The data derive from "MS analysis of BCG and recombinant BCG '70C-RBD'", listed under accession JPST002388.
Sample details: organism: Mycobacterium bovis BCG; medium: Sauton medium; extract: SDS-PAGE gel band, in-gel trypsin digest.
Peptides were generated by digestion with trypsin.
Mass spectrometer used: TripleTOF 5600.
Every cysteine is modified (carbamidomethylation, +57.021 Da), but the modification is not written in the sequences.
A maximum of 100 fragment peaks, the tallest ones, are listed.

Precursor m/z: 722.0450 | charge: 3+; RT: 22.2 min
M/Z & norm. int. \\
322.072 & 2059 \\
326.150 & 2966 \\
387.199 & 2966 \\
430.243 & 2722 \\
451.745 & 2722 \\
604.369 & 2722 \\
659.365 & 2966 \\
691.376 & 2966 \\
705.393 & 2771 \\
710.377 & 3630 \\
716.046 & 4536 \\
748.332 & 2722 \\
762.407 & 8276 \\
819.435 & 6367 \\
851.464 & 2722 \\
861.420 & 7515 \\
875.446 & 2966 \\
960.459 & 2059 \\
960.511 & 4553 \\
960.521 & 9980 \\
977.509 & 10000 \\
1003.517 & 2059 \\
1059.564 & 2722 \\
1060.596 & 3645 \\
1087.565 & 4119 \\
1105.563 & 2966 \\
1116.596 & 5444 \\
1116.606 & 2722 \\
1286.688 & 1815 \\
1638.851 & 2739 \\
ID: HPTPEWIVVGAGTGGTSATIGR
Assignment confidence: highly likely, 90%
Modifications: none
Molecular formula: C95H150N28O30
Error: +2.7 ppm
Share of listed intensity explained: 58%
Backbone bonds with an ion: 9 of 21
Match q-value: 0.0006
Precursor neutral mass: 2163.113 Da
Order not fixed by the main ion series: H1-W6, G12-T13, T16-R22
Marked peaks: 977.51 (y(11)), 762.41 (y(8)), 861.42 (b(7)), 819.44 (y(9)), 1116.60 (b(10)), 960.51 (b(8)), 716.05 (precursor-H2O+++), 1087.57 (y(13)-H2O), 1105.56 (y(13)), 705.39 (y(7)), 451.75 (y(10)-H2O++), 748.33 (b(6)), 1059.56 (b(9)), 960.46 (y(11)-NH3), 1286.69 (y(15)-NH3)